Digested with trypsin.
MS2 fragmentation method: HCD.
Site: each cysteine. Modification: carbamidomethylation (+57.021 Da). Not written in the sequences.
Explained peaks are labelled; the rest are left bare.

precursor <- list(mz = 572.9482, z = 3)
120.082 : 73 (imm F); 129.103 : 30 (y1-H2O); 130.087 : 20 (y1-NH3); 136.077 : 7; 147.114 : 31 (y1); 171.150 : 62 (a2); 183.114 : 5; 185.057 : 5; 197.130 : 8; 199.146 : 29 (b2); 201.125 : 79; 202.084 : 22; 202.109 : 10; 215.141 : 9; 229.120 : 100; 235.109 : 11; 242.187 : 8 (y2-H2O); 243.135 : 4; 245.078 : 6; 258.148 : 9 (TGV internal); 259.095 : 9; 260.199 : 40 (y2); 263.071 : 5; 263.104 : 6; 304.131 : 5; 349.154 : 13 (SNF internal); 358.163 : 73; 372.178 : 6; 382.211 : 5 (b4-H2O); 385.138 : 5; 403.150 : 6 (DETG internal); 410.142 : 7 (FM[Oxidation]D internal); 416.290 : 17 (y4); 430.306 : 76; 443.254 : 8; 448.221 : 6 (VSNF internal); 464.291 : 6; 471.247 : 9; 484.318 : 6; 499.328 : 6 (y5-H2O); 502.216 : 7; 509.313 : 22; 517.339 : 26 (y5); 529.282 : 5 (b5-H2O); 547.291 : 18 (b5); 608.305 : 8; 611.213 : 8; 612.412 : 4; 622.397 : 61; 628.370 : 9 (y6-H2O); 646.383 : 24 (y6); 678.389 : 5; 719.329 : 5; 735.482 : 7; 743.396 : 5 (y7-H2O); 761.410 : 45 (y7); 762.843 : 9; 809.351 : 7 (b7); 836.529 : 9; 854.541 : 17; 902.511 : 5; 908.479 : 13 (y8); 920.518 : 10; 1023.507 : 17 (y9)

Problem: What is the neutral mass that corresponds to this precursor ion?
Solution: Mass (neutral) 1715.823 Da, computed as (m/z − 1.00728) × 3.

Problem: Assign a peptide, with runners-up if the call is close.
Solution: VVSNFM[Oxidation]DFDETGVLK
Confidence in the match: high, 99%
Other possibilities: none close

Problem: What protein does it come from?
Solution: Cytosolic 5'-nucleotidase 3A (NT5C3A, Q9H0P0), residues 226 to 240.

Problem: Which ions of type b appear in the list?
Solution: b2, b5 and b7.

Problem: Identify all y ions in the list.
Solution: y1, y2, y4, y5, y6, y7, y8 and y9.

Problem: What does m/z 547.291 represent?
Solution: That's b5 at m/z 547.291, in other words the first 5 residues (VVSNF), charge 1+.